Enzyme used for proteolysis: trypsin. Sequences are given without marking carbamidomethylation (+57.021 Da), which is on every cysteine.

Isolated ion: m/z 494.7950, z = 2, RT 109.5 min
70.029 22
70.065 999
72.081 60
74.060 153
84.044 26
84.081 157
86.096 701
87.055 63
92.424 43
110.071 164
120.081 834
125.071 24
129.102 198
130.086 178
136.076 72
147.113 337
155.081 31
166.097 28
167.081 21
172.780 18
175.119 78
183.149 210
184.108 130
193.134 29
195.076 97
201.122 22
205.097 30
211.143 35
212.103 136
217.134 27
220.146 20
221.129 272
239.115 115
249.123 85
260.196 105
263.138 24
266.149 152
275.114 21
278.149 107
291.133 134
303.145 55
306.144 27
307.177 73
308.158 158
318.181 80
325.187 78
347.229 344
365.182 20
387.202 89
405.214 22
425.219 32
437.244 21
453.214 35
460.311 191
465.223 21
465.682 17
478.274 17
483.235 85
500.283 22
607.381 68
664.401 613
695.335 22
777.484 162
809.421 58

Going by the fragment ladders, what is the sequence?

The precursor m/z of 494.7950 at charge 2+ translates to a neutral mass of 987.575 Da.

y series read C-terminus first; origin at water plus a proton (19.018):
y1 147.113: +128.095 = K
y2 260.196: +113.083 = L/I
y3 347.229: +87.033 = S
y4 460.311: +113.082 = L/I
y5 607.381: +147.070 = F
y6 664.401: +57.020 = G
y7 777.484: +113.083 = L/I
From the end of the y ladder to the whole peptide (MH+): 211.10 = a gap that may be N + P (this step gives no order)

b fragments, read from the N-terminus, starting with one proton (1.007):
b2 212.103: +211.096 = a gap that may be N + P (this step gives no order)
b3 325.187: +113.084 = L/I

Sequence with mass gaps: {211.096}LGFLSLK. Leu and Ile weigh the same, so both are written L.

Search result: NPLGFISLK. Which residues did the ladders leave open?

Gap 211.096 -> NP (211.096)
The peptide's calculated mass is 987.575 Da.

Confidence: 0.99
Labelled peaks: y1+ 147.11, y2+ 260.20, y3+ 347.23, y4+ 460.31, y5+ 607.38, y6+ 664.40, y7+ 777.48, b2+ 212.10, b3+ 325.19, y1-H2O+ 129.10, y1-NH3+ 130.09, b2-NH3+ 195.08, b3-H2O+ 307.18, b3-NH3+ 308.16, b4-NH3+ 365.18, a1+ 87.06, a2+ 184.11, int. PL-CO 183.15, int. IS 201.12, int. GF 205.10, int. PL 211.14, int. LGF 318.18, int. GFIS 405.21, imm P 70.07, imm K-NH3 84.08, imm L/I 86.10, imm F 120.08